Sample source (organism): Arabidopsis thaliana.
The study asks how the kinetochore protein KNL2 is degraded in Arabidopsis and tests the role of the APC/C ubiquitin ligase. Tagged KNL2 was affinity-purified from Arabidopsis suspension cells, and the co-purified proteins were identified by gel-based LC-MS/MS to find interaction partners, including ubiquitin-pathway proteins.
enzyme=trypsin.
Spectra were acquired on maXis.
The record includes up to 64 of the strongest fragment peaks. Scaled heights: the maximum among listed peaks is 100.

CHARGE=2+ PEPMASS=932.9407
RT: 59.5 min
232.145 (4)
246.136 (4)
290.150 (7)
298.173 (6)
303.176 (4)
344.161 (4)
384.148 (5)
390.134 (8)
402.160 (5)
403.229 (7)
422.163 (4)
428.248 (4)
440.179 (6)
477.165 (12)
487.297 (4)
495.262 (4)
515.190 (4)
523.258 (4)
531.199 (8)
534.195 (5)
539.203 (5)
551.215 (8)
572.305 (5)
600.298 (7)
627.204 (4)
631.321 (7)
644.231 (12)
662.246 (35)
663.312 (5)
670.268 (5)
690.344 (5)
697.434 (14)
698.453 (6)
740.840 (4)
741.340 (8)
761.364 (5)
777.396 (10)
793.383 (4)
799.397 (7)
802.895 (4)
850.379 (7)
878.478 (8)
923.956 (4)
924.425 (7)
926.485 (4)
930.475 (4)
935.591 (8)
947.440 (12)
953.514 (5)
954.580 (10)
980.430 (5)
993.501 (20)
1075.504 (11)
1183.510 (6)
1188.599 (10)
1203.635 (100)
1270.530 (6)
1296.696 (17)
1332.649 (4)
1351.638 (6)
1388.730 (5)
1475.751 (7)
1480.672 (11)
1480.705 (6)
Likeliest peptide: MEESGQPIDFNTLLDR
Match probability: 0.99
Modifications: none; Molecular formula: C79H125N21O29S; Monoisotopic mass: 1863.8673 Da; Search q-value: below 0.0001; Measured neutral mass: 1863.867 Da
Peak annotations: [(290.150, "y2"), (390.134, "b3"), (402.160, "internal ESGQ"), (403.229, "y3"), (477.165, "b4"), (534.195, "b5"), (644.231, "b6-H2O"), (662.246, "b6"), (802.895, "y14²⁺"), (878.478, "y7"), (924.425, "precursor-NH3²⁺"), (993.501, "y8"), (1203.635, "y10"), (1388.730, "y12"), (1475.751, "y13")]